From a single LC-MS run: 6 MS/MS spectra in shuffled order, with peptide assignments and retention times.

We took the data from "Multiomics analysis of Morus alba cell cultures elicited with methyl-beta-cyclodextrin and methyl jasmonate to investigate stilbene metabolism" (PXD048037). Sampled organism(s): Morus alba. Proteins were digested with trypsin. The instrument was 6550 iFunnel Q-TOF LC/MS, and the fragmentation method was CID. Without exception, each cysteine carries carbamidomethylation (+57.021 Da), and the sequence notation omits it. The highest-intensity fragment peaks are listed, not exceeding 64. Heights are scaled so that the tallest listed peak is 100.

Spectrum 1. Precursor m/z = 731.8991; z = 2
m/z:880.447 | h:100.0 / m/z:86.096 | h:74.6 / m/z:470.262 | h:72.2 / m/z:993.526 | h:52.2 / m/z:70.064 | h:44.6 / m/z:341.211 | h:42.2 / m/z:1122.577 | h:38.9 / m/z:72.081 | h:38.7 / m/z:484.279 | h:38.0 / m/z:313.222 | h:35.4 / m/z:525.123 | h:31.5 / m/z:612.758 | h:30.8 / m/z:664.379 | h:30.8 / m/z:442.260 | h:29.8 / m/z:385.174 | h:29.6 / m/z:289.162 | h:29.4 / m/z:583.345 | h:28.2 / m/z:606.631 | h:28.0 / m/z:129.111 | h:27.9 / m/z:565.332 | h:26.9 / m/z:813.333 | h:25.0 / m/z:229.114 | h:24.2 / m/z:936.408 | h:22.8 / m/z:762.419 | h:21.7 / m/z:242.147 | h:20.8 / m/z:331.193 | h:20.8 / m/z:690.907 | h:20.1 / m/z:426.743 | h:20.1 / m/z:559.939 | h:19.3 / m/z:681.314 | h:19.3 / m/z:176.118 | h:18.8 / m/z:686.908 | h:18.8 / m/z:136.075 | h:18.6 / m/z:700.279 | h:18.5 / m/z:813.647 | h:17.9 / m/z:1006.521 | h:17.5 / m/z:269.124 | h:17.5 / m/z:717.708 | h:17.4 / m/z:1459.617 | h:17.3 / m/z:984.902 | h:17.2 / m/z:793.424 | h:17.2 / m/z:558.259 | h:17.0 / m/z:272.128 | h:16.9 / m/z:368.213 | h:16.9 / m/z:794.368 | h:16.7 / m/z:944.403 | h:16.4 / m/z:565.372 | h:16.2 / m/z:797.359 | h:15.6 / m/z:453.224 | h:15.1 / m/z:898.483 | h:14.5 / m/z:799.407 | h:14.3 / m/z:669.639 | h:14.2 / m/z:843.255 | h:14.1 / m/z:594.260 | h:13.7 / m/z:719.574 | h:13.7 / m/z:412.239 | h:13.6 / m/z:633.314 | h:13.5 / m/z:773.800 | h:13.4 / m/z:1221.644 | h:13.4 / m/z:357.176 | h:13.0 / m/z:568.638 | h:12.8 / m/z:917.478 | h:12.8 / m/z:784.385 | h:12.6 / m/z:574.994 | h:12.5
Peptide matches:
1. AGIVEISEVIYNR (confidence 99%)
Peak annotations:
ion	m/z
y2	289.162
y5	664.379
y6	793.424
y7	880.447
y8	993.526
y9	1122.577
y10	1221.644
b3	242.147
b5	470.262
b6	583.345
b8	799.407
b9	898.483
b6-H2O	565.332
V immonium	72.081
L/I immonium	86.096
Y immonium	136.075
Eluted at 77.5 min

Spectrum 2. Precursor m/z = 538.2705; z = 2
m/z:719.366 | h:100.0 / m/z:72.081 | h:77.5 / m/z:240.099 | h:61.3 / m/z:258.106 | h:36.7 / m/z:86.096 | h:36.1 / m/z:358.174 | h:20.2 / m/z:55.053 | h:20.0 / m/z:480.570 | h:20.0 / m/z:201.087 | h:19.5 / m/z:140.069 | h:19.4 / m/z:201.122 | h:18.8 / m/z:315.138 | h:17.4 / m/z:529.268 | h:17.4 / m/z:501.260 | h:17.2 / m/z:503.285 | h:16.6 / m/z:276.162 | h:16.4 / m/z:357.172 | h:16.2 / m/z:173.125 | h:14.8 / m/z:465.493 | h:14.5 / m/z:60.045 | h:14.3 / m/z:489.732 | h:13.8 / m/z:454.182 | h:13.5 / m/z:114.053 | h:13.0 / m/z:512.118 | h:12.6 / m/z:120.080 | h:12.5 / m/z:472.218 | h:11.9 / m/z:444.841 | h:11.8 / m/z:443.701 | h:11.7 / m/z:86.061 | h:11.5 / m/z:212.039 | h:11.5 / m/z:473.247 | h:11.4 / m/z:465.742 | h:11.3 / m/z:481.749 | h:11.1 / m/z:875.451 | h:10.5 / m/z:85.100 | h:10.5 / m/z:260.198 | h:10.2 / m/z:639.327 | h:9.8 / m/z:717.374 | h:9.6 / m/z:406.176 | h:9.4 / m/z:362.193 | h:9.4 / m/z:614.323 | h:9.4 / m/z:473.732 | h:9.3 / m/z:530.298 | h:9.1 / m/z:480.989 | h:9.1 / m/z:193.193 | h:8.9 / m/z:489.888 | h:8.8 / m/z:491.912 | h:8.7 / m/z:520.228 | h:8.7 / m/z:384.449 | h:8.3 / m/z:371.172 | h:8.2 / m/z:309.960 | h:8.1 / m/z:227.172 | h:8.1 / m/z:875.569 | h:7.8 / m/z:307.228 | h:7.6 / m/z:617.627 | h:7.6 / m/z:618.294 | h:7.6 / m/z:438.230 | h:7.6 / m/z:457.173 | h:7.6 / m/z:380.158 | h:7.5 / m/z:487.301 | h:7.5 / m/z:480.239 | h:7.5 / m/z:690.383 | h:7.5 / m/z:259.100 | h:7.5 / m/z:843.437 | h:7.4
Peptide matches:
1. [Acetyl]-ASGVSENLTR (confidence 98%)
Peak annotations:
ion	m/z
y2	276.162
y4	503.285
y6	719.366
y8	875.451
y8^2	438.230
y9^2	481.749
b1	114.053
b2	201.087
b3	258.106
b4	357.172
y5-H2O	614.323
b3-H2O	240.099
a1	86.061
parent-H2O^2	529.268
S immonium	60.045
V immonium	72.081
L/I immonium	86.096
Eluted at 35.2 min

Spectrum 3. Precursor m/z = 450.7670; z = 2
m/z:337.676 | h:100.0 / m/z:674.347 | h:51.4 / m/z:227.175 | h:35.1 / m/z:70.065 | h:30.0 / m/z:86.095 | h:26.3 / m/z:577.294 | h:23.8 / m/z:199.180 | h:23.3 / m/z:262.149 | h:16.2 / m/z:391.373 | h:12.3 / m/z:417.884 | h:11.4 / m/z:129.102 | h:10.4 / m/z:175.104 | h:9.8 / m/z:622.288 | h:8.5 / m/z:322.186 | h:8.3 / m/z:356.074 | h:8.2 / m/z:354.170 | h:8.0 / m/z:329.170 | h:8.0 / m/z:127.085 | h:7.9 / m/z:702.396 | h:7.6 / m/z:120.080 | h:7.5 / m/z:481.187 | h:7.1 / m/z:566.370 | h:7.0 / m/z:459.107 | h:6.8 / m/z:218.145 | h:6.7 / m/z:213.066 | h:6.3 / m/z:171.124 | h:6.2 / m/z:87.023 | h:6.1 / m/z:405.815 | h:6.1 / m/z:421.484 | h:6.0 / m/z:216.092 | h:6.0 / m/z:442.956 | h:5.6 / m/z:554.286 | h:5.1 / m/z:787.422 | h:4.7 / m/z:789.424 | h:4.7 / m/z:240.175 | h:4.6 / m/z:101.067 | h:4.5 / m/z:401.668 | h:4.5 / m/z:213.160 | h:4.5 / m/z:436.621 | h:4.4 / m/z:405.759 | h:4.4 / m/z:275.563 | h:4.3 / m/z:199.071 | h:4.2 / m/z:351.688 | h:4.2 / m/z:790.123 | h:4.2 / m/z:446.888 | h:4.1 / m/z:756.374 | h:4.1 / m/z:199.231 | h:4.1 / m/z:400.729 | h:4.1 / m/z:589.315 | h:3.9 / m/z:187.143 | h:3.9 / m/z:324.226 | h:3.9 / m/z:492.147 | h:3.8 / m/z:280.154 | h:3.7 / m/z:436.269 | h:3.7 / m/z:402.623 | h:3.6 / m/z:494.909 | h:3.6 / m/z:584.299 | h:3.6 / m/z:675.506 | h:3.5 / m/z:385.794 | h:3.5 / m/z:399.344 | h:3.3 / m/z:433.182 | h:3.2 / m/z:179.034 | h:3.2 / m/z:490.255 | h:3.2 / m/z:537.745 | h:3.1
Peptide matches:
1. ILPSLDSR (confidence 90%)
Peak annotations:
ion	m/z
y2	262.149
y4	490.255
y5	577.294
y6	674.347
y6^2	337.676
y7	787.422
b2	227.175
b3	324.226
y6-NH3^2	329.170
a2	199.180
P immonium	70.065
L/I immonium	86.095
Eluted at 41.8 min

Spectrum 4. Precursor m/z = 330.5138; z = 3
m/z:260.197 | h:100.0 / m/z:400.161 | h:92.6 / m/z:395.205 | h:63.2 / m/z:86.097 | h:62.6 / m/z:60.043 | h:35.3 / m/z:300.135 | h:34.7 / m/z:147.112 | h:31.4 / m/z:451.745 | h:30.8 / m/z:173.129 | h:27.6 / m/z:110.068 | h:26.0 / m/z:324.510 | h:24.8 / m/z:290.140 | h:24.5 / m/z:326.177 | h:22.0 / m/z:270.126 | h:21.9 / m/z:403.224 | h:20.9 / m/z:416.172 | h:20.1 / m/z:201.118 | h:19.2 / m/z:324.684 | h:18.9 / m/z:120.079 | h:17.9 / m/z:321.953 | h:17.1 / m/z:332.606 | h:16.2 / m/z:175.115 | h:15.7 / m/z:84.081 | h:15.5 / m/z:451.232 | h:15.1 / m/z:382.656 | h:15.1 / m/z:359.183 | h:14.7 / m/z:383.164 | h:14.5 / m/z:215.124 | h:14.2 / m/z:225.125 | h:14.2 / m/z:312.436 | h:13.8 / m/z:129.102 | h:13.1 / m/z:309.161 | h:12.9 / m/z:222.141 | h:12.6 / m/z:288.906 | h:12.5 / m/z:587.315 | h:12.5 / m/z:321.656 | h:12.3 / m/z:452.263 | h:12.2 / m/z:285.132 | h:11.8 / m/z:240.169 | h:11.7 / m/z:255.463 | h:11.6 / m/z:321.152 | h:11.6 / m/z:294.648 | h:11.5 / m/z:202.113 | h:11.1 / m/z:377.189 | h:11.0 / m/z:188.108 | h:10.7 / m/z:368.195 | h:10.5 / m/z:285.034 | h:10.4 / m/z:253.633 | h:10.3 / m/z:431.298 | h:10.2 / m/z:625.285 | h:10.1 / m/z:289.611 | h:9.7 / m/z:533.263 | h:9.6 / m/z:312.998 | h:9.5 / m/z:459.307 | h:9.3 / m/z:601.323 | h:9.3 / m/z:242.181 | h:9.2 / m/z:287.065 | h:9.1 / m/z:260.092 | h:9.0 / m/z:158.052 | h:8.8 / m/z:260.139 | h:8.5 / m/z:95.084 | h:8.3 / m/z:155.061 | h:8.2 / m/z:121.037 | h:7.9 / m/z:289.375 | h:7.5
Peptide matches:
1. SIKEEIDR (confidence 98%)
Peak annotations:
ion	m/z
y1	175.115
y2	290.140
y3	403.224
y3^2	202.113
y6^2	395.205
y7^2	451.745
b2	201.118
a1	60.043
a2	173.129
parent-H2O^3	324.510
K-NH3 immonium	84.081
L/I immonium	86.097
Eluted at 18.3 min

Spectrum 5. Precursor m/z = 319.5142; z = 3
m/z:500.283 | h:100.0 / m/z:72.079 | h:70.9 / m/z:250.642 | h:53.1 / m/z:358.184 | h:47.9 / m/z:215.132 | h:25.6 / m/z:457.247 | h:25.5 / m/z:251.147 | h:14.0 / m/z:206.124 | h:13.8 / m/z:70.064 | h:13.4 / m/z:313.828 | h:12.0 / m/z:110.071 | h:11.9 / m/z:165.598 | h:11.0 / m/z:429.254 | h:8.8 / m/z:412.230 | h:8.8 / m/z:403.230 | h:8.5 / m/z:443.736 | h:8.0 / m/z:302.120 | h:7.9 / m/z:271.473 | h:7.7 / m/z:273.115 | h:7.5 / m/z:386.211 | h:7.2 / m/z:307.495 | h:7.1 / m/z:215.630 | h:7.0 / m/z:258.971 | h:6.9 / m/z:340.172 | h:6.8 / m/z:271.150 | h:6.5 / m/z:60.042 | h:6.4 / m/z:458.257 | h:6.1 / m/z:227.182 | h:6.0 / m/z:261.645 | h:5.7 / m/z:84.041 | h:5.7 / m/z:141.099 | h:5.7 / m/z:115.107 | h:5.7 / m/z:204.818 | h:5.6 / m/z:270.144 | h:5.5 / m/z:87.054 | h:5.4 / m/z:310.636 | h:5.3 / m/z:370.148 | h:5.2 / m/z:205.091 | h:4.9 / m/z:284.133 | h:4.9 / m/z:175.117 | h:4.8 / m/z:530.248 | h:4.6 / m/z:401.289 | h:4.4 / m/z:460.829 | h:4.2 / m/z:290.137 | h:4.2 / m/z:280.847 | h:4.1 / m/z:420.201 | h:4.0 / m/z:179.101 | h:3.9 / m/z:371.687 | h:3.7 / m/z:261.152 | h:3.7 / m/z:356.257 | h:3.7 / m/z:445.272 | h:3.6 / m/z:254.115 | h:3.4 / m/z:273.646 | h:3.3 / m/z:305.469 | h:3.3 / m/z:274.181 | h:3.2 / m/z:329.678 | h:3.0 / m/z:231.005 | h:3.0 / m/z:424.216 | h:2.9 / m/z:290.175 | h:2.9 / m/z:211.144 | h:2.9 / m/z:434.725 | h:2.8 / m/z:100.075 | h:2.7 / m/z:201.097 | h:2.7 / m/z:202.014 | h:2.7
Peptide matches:
1. RNSVPLDR (confidence 90%)
Peak annotations:
ion	m/z
y1	175.117
y3	403.230
y4	500.283
y4^2	250.642
b2	271.150
b3	358.184
b4	457.247
y2-NH3	273.115
y3-NH3	386.211
b3-H2O	340.172
a4	429.254
int. PL	211.144
P immonium	70.064
V immonium	72.079
N immonium	87.054
Eluted at 15.1 min

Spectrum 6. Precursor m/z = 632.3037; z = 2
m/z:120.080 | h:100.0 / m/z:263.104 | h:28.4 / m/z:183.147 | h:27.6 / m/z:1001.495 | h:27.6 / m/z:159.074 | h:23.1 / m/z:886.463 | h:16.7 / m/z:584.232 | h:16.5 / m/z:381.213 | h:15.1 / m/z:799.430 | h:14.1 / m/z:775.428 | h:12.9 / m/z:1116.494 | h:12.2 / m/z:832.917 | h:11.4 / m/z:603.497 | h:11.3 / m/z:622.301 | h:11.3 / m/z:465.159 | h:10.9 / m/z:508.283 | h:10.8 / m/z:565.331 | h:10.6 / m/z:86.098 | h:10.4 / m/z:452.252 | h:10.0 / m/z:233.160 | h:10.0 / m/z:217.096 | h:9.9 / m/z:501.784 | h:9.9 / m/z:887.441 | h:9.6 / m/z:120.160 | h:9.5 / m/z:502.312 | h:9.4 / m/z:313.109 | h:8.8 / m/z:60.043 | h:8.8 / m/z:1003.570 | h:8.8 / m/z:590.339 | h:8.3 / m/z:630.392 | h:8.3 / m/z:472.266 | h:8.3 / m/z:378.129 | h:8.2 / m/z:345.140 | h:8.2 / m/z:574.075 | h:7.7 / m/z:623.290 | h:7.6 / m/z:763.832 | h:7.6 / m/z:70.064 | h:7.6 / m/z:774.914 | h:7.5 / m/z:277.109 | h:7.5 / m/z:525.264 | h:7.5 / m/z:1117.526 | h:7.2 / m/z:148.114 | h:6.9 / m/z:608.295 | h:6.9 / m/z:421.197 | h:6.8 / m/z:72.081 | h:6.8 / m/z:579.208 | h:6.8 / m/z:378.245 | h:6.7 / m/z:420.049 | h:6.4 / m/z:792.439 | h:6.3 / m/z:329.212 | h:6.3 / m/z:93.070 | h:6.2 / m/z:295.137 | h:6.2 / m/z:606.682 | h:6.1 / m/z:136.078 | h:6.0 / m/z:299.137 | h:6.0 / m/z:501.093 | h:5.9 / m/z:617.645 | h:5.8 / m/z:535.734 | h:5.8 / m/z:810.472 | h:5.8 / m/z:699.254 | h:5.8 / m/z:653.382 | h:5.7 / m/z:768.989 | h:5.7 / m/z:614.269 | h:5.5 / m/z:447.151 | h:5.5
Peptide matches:
1. FDDSFSLASFK (confidence 90%)
Peak annotations:
ion	m/z
y3	381.213
y4	452.252
y5	565.331
y7	799.430
y8	886.463
y9	1001.495
b2	263.104
b3	378.129
b4	465.159
b6	699.254
b4-H2O	447.151
parent-H2O^2	623.290
S immonium	60.043
L/I immonium	86.098
F immonium	120.080
Eluted at 75.6 min